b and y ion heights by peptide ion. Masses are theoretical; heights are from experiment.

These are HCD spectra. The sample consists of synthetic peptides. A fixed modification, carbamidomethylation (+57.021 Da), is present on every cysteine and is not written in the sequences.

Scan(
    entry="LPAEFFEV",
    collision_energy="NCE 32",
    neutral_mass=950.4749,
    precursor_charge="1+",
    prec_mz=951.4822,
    ms2=[
    (211.144, 27, "b2"),
    (247.129, 7, "y2"),
    (282.181, 28, "b3"),
    (394.197, 5, "y3"),
    (411.224, 100, "b4"),
    (558.292, 48, "b5"),
    (705.361, 25, "b6"),
    (834.403, 19, "b7"),
    (838.398, 25, "y7")
]
)

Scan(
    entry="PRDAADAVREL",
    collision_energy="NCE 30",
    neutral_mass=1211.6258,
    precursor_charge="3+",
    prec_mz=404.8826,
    ms2=[
    (132.102, 6, "y1"),
    (185.098, 19, "b3++"),
    (220.616, 42, "b4++"),
    (254.161, 8, "b2"),
    (256.135, 14, "b5++"),
    (294.179, 3, "y5++"),
    (313.648, 42, "b6++"),
    (349.167, 5, "b7++"),
    (369.188, 34, "b3"),
    (417.246, 76, "y3"),
    (440.225, 82, "b4"),
    (476.752, 7, "b9++"),
    (511.262, 50, "b5"),
    (516.314, 100, "y4"),
    (541.273, 7, "b10++"),
    (587.351, 85, "y5"),
    (626.289, 71, "b6"),
    (697.326, 19, "b7"),
    (702.378, 66, "y6"),
    (773.415, 5, "y7")
]
)

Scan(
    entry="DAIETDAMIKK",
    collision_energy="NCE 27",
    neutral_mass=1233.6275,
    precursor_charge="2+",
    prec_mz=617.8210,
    ms2=[
    (147.113, 7, "y1"),
    (187.071, 24, "b2"),
    (275.208, 13, "y2"),
    (300.155, 25, "b3"),
    (388.292, 5, "y3"),
    (403.726, 2, "y7++"),
    (429.198, 8, "b4"),
    (468.247, 8, "y8++"),
    (519.332, 4, "y4"),
    (524.789, 50, "y9++"),
    (530.246, 2, "b5"),
    (560.308, 11, "y10++"),
    (590.369, 15, "y5"),
    (645.273, 2, "b6"),
    (705.396, 16, "y6"),
    (716.310, 4, "b7"),
    (806.444, 61, "y7"),
    (847.350, 5, "b8"),
    (935.487, 100, "y8"),
    (960.434, 2, "b9"),
    (1048.571, 17, "y9")
]
)

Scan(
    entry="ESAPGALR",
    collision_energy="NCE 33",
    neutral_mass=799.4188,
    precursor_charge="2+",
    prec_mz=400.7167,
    ms2=[
    (175.119, 26, "y1"),
    (217.082, 5, "b2"),
    (257.161, 100, "y5++"),
    (288.203, 8, "y2"),
    (359.240, 9, "y3"),
    (416.262, 66, "y4"),
    (513.314, 91, "y5"),
    (584.352, 14, "y6"),
    (671.383, 7, "y7")
]
)

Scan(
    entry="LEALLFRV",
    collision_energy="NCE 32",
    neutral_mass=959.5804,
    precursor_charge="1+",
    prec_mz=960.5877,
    ms2=[
    (243.134, 17, "b2"),
    (274.187, 5, "y2"),
    (314.171, 75, "b3"),
    (421.256, 8, "y3"),
    (427.255, 52, "b4"),
    (534.340, 7, "y4"),
    (540.339, 17, "b5"),
    (647.424, 3, "y5"),
    (687.408, 7, "b6"),
    (718.461, 100, "y6"),
    (843.509, 33, "b7")
]
)

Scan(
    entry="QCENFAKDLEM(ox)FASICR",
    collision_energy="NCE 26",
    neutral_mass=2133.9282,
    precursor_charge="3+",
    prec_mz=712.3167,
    ms2=[
    (175.119, 13, "y1"),
    (289.096, 22, "b2"),
    (335.150, 26, "y2"),
    (377.189, 9, "y6++"),
    (448.234, 17, "y3"),
    (450.707, 26, "y7++"),
    (515.228, 4, "y8++"),
    (535.266, 100, "y4"),
    (606.303, 87, "y5"),
    (693.331, 30, "y11++"),
    (728.850, 74, "y12++"),
    (753.371, 87, "y6"),
    (802.384, 30, "y13++"),
    (859.405, 35, "y14++"),
    (900.407, 48, "y7"),
    (923.927, 61, "y15++"),
    (1003.942, 17, "y16++"),
    (1029.449, 17, "y8")
]
)

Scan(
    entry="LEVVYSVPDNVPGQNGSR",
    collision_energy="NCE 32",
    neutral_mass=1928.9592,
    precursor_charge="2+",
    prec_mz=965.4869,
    ms2=[
    (175.119, 1, "y1"),
    (243.134, 22, "b2"),
    (319.172, 1, "y3"),
    (342.202, 22, "b3"),
    (433.215, 2, "y4"),
    (441.271, 6, "b4"),
    (570.773, 2, "y11++"),
    (604.334, 2, "b5"),
    (618.295, 2, "y6"),
    (691.366, 2, "b6"),
    (715.348, 31, "y7"),
    (814.417, 3, "y8"),
    (928.460, 17, "y9"),
    (1043.486, 2, "y10"),
    (1140.539, 100, "y11"),
    (1239.608, 9, "y12"),
    (1326.640, 17, "y13"),
    (1489.703, 12, "y14"),
    (1588.771, 2, "y15")
]
)

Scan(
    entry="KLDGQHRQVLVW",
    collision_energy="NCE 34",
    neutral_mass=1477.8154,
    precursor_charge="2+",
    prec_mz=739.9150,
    ms2=[
    (205.097, 28, "y1"),
    (242.186, 6, "b2"),
    (304.166, 16, "y2"),
    (340.180, 3, "b6++"),
    (357.213, 17, "b3"),
    (414.235, 1, "b4"),
    (418.230, 8, "b7++"),
    (482.260, 31, "b8++"),
    (531.794, 83, "b9++"),
    (542.293, 2, "b5"),
    (561.812, 1, "y9++"),
    (588.336, 100, "b10++"),
    (619.325, 2, "y10++"),
    (637.870, 46, "b11++"),
    (675.867, 2, "y11++"),
    (679.352, 4, "b6"),
    (800.478, 8, "y6"),
    (835.453, 6, "b7"),
    (937.537, 10, "y7"),
    (963.512, 3, "b8"),
    (1062.580, 6, "b9"),
    (1065.595, 2, "y8"),
    (1122.617, 17, "y9"),
    (1175.664, 8, "b10"),
    (1237.644, 13, "y10"),
    (1274.733, 3, "b11"),
    (1350.728, 3, "y11")
]
)

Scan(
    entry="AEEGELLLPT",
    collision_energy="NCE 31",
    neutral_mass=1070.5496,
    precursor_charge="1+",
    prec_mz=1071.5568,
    ms2=[
    (201.087, 25, "b2"),
    (217.118, 40, "y2"),
    (330.130, 26, "b3"),
    (330.202, 13, "y3"),
    (387.151, 17, "b4"),
    (516.194, 41, "b5"),
    (629.278, 100, "b6"),
    (742.362, 80, "b7"),
    (855.446, 14, "b8")
]
)

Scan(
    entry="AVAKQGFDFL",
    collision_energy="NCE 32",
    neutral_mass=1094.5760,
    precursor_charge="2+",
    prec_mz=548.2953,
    ms2=[
    (132.102, 36, "y1"),
    (171.113, 44, "b2"),
    (242.150, 6, "b3"),
    (279.170, 39, "y2"),
    (370.245, 7, "b4"),
    (498.303, 13, "b5"),
    (555.325, 6, "b6"),
    (702.393, 10, "b7"),
    (726.346, 7, "y6"),
    (817.420, 100, "b8"),
    (854.441, 17, "y7"),
    (925.478, 59, "y8"),
    (964.489, 14, "b9")
]
)

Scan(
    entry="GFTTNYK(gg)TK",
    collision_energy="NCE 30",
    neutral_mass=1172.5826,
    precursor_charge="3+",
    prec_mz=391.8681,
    ms2=[
    (147.113, 33, "y1"),
    (205.097, 39, "b2"),
    (248.160, 100, "y2"),
    (306.145, 10, "b3"),
    (327.184, 3, "y4++"),
    (434.730, 5, "y6++"),
    (490.298, 86, "y3"),
    (653.362, 74, "y4"),
    (684.299, 2, "b6"),
    (767.405, 90, "y5"),
    (868.452, 16, "y6")
]
)

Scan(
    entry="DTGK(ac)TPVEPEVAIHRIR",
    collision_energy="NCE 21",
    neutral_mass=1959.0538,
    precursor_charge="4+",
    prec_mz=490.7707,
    ms2=[
    (217.082, 6, "b2"),
    (321.658, 2, "b6++"),
    (364.221, 40, "y9+++"),
    (371.193, 6, "b7++"),
    (432.780, 3, "y7++"),
    (435.714, 4, "b8++"),
    (444.209, 4, "b4"),
    (472.609, 8, "y12+++"),
    (497.301, 4, "y8++"),
    (506.291, 3, "y13+++"),
    (545.257, 10, "b5"),
    (545.828, 100, "y9++"),
    (582.000, 2, "y15+++"),
    (610.349, 36, "y10++"),
    (642.309, 4, "b6"),
    (659.883, 3, "y11++"),
    (708.410, 10, "y12++"),
    (741.378, 8, "b7"),
    (758.933, 4, "y13++"),
    (870.420, 4, "b8")
]
)

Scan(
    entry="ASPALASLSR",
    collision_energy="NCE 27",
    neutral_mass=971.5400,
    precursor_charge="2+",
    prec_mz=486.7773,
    ms2=[
    (159.076, 3, "b2"),
    (256.129, 1, "b3"),
    (262.151, 1, "y2"),
    (327.166, 3, "b4"),
    (375.235, 2, "y3"),
    (407.743, 100, "y8++"),
    (440.250, 2, "b5"),
    (451.259, 3, "y9++"),
    (462.267, 7, "y4"),
    (533.304, 17, "y5"),
    (646.388, 17, "y6"),
    (717.425, 9, "y7"),
    (814.478, 12, "y8")
]
)

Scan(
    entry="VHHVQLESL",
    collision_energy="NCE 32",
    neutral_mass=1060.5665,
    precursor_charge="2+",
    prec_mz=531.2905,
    ms2=[
    (110.071, 9, "Imm-H"),
    (132.102, 60, "y1"),
    (219.134, 100, "y2"),
    (237.135, 33, "b2"),
    (301.164, 43, "b5++"),
    (348.177, 3, "y3"),
    (357.706, 33, "b6++"),
    (374.194, 49, "b3"),
    (422.227, 20, "b7++"),
    (465.743, 14, "b8++"),
    (473.262, 32, "b4"),
    (601.320, 80, "b5"),
    (714.405, 47, "b6"),
    (825.446, 4, "y7"),
    (843.447, 47, "b7"),
    (930.479, 9, "b8")
]
)